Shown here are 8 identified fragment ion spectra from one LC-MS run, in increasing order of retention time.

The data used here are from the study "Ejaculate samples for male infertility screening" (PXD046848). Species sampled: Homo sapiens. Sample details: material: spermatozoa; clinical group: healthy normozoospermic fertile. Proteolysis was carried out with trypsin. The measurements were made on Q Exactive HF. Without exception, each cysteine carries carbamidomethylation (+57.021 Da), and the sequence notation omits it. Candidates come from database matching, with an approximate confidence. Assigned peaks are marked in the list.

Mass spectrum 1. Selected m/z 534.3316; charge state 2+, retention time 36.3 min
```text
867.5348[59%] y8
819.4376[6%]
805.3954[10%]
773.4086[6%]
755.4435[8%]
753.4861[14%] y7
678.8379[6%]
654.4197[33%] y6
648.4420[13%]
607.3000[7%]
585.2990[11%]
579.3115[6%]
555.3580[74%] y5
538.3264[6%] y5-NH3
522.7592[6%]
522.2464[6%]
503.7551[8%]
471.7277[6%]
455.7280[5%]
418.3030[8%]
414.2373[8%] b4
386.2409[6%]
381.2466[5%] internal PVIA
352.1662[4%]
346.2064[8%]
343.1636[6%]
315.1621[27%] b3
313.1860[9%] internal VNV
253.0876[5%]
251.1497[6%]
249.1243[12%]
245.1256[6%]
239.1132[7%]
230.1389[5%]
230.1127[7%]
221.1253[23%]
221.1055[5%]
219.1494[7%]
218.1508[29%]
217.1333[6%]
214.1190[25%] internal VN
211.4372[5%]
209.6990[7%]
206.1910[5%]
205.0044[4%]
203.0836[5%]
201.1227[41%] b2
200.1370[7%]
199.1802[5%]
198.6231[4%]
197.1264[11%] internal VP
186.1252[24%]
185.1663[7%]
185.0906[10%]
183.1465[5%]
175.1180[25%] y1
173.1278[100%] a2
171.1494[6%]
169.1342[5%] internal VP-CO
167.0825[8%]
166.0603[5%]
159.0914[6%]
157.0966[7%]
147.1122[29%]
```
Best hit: TVNVVPVIAR (prob. 99%)
PTMs: none
Mass error: -1.2 ppm
Share of listed intensity explained: 52%
Bonds covered: 5 of 9
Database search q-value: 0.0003
Observed mass: 1066.649 Da

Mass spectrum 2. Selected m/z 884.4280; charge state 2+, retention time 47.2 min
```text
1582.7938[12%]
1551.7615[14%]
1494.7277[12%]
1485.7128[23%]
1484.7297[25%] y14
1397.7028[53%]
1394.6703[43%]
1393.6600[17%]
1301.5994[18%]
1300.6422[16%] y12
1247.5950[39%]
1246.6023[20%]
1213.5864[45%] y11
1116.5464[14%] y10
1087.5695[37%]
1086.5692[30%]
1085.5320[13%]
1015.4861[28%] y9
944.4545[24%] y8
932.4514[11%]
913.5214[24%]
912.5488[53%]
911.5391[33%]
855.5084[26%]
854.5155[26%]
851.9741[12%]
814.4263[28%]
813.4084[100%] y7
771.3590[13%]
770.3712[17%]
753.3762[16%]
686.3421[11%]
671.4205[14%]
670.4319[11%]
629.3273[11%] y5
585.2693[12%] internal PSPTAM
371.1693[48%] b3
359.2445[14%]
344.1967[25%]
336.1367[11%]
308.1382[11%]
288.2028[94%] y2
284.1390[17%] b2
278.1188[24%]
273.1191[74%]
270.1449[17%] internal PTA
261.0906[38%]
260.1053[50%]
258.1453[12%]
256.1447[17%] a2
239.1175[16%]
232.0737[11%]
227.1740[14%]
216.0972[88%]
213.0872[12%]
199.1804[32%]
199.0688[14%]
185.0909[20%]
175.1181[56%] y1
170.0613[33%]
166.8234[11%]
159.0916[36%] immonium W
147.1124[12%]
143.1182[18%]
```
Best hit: WPSPSPTAMPSPEDLR (prob. 90%)
PTMs: none
Mass error: +6.6 ppm
Share of listed intensity explained: 32%
Bonds covered: 11 of 15
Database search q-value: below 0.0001
Observed mass: 1766.841 Da

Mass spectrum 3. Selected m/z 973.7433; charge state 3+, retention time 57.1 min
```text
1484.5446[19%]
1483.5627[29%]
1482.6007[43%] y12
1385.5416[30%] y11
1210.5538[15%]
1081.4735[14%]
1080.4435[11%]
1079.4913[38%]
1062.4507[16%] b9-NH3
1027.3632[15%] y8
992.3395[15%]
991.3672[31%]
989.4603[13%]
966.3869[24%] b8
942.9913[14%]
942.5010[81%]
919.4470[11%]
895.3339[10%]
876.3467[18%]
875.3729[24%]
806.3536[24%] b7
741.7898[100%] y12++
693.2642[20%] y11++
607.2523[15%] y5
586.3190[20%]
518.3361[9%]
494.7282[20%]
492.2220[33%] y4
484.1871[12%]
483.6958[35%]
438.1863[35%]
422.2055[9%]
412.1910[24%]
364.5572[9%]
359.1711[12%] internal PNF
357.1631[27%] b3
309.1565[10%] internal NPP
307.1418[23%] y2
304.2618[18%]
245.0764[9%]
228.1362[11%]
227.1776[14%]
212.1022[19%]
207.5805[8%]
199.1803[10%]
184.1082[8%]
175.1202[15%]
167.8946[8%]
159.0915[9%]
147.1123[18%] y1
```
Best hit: CPVTYGQCLMLNPPNFCEMDGQCK (prob. 90%)
PTMs: only the fixed ones
Mass error: +3.2 ppm
Share of listed intensity explained: 39%
Bonds covered: 10 of 23
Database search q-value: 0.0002
Observed mass: 2918.208 Da

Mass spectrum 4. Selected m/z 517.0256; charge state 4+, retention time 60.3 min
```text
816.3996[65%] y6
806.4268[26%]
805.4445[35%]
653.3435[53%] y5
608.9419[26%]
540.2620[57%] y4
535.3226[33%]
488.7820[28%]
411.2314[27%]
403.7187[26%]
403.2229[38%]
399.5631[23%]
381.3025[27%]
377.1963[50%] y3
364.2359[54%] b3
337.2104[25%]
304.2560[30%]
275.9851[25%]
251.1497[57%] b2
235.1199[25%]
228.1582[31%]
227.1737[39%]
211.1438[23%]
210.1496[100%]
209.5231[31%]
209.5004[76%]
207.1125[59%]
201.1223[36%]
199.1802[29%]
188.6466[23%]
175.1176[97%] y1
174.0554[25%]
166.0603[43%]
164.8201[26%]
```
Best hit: LHLLAESEIDKYLYAMR (prob. 90%)
PTMs: none
Mass error: +0.9 ppm
Share of listed intensity explained: 32%
Bonds covered: 7 of 16
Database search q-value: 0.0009
Observed mass: 2064.073 Da

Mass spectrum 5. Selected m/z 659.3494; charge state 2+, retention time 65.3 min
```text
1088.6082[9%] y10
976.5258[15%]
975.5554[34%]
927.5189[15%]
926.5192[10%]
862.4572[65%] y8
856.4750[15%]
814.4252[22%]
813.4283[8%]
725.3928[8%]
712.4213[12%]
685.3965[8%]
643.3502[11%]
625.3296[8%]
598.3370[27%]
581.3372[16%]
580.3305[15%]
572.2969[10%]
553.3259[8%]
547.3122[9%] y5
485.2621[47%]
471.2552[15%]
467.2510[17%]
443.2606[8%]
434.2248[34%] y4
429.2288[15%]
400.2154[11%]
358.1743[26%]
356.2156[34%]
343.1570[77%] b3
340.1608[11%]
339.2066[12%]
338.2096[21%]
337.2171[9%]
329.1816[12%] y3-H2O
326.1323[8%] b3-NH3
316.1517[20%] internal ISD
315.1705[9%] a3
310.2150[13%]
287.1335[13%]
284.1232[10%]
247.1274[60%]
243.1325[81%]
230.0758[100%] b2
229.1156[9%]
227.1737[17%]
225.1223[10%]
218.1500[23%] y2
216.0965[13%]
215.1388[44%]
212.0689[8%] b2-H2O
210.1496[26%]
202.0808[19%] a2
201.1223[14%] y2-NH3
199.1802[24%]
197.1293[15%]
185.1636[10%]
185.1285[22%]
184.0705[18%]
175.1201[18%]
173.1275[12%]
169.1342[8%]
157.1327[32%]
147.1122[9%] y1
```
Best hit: NDLISDLLSEAK (prob. 99%)
PTMs: none
Mass error: +1.4 ppm
Share of listed intensity explained: 31%
Bonds covered: 7 of 11
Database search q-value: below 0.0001
Observed mass: 1316.684 Da

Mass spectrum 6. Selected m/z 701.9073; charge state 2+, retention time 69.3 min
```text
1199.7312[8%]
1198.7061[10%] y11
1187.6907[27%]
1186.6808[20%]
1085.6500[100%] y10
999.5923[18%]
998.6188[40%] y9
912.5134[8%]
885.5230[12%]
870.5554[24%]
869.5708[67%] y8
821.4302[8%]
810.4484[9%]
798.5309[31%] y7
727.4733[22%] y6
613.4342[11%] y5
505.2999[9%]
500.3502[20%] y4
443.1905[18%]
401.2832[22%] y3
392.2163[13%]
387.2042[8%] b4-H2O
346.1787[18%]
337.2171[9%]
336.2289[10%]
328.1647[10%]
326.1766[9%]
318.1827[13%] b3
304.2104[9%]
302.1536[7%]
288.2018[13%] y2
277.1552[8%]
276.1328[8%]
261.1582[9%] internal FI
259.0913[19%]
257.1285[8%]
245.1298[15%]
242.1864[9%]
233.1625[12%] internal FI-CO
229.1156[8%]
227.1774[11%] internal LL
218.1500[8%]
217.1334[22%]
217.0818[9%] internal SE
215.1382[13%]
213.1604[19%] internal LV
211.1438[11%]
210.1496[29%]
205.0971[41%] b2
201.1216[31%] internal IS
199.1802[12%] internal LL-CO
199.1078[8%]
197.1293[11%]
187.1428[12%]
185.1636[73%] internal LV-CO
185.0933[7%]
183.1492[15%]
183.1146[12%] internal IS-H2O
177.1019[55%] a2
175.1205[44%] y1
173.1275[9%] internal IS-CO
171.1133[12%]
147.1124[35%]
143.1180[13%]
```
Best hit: GFISEAANLVLLR (prob. 99%)
PTMs: none
Mass error: +1.5 ppm
Share of listed intensity explained: 57%
Bonds covered: 11 of 12
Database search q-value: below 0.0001
Observed mass: 1401.800 Da

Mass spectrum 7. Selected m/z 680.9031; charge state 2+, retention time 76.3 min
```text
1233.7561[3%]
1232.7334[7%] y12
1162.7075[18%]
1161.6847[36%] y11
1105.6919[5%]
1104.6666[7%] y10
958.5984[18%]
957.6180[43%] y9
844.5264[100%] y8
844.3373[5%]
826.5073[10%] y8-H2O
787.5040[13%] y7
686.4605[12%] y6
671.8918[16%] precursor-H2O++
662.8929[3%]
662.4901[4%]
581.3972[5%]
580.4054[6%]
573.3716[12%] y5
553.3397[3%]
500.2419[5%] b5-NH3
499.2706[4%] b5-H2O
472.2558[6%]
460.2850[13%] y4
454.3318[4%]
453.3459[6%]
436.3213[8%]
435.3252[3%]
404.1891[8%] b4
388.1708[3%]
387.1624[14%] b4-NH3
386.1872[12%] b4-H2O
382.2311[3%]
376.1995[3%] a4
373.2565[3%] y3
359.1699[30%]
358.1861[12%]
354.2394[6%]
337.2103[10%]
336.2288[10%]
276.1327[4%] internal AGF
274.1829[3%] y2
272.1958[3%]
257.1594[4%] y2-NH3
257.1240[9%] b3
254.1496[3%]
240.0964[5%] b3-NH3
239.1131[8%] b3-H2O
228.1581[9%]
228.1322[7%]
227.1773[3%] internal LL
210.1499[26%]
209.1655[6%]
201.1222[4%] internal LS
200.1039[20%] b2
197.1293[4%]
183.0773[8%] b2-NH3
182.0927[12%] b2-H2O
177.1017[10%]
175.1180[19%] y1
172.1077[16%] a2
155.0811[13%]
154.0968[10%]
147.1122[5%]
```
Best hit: QAGFIGTLLSVVR (prob. 99%)
PTMs: none
Mass error: +3.1 ppm
Share of listed intensity explained: 62%
Bonds covered: 12 of 12
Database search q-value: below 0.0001
Observed mass: 1359.792 Da

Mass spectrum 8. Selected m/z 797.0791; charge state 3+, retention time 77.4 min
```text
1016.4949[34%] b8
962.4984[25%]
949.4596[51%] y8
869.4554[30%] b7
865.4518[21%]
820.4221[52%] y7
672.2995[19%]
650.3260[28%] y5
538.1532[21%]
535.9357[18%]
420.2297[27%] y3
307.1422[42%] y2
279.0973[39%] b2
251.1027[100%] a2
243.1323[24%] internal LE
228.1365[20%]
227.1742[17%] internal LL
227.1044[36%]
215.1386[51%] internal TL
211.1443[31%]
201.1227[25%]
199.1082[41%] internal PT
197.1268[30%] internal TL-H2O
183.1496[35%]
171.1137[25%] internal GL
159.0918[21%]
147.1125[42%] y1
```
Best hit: DYLNLHIM[+15.9949]PTLLEGLTELCK (prob. 90%)
PTMs: oxidation on M8
Mass error: +3.6 ppm
Share of listed intensity explained: 70%
Bonds covered: 9 of 19
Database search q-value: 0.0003
Observed mass: 2388.215 Da